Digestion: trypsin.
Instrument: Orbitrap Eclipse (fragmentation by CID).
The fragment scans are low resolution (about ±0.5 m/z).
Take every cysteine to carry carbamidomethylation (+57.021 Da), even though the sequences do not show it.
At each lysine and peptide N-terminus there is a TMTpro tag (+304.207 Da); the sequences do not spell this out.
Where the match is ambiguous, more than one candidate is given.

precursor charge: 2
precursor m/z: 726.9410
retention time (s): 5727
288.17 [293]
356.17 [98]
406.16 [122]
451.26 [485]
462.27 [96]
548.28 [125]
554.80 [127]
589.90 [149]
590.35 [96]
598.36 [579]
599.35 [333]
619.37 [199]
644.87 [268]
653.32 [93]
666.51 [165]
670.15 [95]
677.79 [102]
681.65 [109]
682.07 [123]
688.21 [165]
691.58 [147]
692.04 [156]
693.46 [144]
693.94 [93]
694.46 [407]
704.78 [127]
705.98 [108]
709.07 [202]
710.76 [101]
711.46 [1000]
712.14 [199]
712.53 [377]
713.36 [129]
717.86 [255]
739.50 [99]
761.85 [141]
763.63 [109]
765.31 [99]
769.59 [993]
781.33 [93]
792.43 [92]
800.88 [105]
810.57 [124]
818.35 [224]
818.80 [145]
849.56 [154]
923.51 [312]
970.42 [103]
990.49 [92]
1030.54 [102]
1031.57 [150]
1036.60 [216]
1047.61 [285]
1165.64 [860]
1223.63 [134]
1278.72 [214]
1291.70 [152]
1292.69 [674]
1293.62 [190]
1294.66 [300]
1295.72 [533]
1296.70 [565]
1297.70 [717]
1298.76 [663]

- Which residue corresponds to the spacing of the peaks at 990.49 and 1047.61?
  The residue mass of glycine (G) is 57.02, which matches the gap of 57.12.

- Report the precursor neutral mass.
  Applying (m/z − 1.00728) × 2 yields 1451.867 Da.

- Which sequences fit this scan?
  TGYLALLELR (0.99)

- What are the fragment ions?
  1165.64	b8+
598.36	a3+
923.51	b6+
288.17	y2+
1047.61	y9+
717.86	p-H2O++
1036.60	b7+
1278.72	b9+
810.57	b5+ or y7-NH3+
406.16	b1+
1030.54	y9-NH3+
739.50	b4+
792.43	b5-H2O+
990.49	y8+